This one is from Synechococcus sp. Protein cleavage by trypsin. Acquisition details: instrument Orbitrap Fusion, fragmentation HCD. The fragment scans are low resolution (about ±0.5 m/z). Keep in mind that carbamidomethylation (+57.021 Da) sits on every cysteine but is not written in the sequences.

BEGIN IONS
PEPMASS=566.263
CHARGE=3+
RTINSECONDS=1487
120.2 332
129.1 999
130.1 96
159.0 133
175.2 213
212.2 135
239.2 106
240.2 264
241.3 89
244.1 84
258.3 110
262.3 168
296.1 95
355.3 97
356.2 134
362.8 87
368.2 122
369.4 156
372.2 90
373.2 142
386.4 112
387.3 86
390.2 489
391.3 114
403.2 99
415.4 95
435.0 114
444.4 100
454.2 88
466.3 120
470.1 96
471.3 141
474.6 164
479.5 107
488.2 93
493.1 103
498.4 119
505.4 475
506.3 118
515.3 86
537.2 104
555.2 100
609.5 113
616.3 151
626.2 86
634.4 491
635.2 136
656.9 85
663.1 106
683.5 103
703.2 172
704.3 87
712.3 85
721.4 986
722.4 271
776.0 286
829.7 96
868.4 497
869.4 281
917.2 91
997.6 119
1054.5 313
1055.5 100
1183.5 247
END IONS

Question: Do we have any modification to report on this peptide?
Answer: Nope.

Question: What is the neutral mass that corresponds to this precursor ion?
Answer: Multiplying (m/z − 1.00728) by 3 gives a neutral mass of 1695.767 Da.

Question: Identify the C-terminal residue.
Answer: Arginine, i.e. R.

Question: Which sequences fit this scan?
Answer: {"KQEKEGEFSEDQSR": 0.99}

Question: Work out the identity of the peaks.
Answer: b2++ = 129.1, y6 = 721.4, y7 = 868.4, y5 = 634.4, y3 = 390.2, y4 = 505.4, immonium F = 120.2, y9 = 1054.5, y13-H2O++ = 776.0, y7 iso1 = 869.4, y6 iso1 = 722.4, b2-NH3 = 240.2, y10 = 1183.5, y1 = 175.2, y2 = 262.3, y5-H2O = 616.3, y3-NH3 = 373.2, y5 iso1 = 635.2, y8 = 997.6, y4 iso1 = 506.3, y3 iso1 = 391.3, y7++ = 435.0, b3 = 386.4, b2-H2O = 239.2, y9 iso1 = 1055.5, b7++ = 415.4, y3-H2O = 372.2

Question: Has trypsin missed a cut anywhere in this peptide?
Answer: 2, on the C-terminal side of K1 and K4.